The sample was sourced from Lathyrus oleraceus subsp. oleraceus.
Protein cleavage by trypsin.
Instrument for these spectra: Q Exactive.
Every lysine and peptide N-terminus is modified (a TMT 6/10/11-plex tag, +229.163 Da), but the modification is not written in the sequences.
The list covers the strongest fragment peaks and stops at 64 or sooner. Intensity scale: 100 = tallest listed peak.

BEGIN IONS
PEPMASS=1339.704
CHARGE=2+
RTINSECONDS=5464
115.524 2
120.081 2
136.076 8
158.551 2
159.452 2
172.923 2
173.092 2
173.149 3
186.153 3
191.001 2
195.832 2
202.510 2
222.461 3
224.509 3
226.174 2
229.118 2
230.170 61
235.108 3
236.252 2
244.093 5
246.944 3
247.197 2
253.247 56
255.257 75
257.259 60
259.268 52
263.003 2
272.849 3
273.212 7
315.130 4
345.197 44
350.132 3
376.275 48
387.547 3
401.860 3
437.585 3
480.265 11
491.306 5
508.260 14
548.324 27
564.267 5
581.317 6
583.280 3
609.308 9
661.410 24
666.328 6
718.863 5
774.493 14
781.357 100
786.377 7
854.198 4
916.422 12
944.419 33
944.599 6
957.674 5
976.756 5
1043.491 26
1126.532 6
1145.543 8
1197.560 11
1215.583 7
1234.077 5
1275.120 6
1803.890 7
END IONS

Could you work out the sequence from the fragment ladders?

The 2+ precursor ion, m/z 1339.704, has neutral mass 2677.393 Da.

The y ions, taken from the C-terminus, build up from water plus a proton (19.018):
y1 376.275: +357.257 = K(+229.16)
y2 491.306: +115.031 = D
y3 548.324: +57.018 = G
y4 661.410: +113.086 = L/I
y5 774.493: +113.083 = L/I
y7 944.599: +170.106 = a gap consistent with A + V, or G + L/I
Step from the last y ion to MH+: 1733.80 = a gap, left open

b ladder as read from the N-terminus, with a proton (1.007) as the base:
b1 345.197: +344.190 = D with the terminal +229.16
b2 508.260: +163.063 = Y
b3 609.308: +101.048 = T
b4 666.328: +57.020 = G
b5 781.357: +115.029 = D
b6 944.419: +163.062 = Y
b7 1043.491: +99.072 = V
b9 1215.583: +172.092 = a gap consistent with A + T

Joining the ladders at b 1215.583 and y 944.599: 519.23 = a gap, left open

Putting the steps together: DYTGDYV<172.092><519.23><170.106>LLGDK. This is not a full sequence. Leu and Ile weigh the same, so both are written L.

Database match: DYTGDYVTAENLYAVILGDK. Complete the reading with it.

172.092: TA, 172.085 by calculation
519.23: ENLY, 519.233 by calculation
170.106: AV, 170.106 by calculation
The peptide's calculated mass is 2677.389 Da.

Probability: 0.99
Fragment annotation:
* 781.357 = b5
* 230.170 = cleaved tag
* 376.275 = y1
* 345.197 = b1
* 944.419 = b6
* 548.324 = y3
* 1043.491 = b7
* 661.410 = y4
* 508.260 = b2
* 774.493 = y5
* 916.422 = a6
* 1197.560 = b9-H2O
* 480.265 = a2
* 609.308 = b3
* 136.076 = imm. Y
* 1215.583 = b9
* 666.328 = b4
* 944.599 = y7
* 1126.532 = b8-H2O
* 581.317 = a3
* 244.093 = internal-EN
* 491.306 = y2
* 315.130 = internal-AEN
* 235.108 = internal-YA
* 173.092 = internal-TA